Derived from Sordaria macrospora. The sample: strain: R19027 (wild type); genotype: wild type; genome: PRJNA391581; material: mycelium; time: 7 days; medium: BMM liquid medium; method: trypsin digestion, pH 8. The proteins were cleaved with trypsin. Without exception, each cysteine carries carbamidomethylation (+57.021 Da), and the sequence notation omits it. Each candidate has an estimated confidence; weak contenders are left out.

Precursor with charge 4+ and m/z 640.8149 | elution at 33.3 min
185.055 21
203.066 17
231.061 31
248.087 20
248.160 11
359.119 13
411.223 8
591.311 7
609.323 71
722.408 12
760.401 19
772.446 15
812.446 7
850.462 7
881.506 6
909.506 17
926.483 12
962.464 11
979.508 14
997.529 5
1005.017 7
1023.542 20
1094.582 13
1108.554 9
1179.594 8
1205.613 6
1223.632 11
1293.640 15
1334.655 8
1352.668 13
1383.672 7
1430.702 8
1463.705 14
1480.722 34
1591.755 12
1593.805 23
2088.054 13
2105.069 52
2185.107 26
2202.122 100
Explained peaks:
  248.160 y2 +TK
  411.223 y3 +Y
  609.323 y5 +PT
  722.408 y6 +L
  850.462 y7 +Q
  979.508 y8 +E
  1108.554 y9 +E
  1179.594 y10 +A
  1293.640 y11 +N
  1430.702 y12 +H
  2105.069 y19
  2202.122 y20 +P
  231.061 b2 +DD
  359.119 b3 +Q
  591.311 y5-H2O
  2088.054 y19-NH3
  2185.107 y20-NH3
  203.066 a2
First choice: DDQPPPRPAGVHNAEEQLPTYTK
How sure: high
PTMs: none; Chemical formula: C111H170N32O38; Calculated monoisotopic mass: 2559.2354 Da; Mass error: -1.9 ppm; Matched intensity: 58%; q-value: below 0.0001; Source protein: Hsp90 chaperone protein kinase-targeting subunit (SMACR_01906, A0A8S8ZTC9); Location: 104-126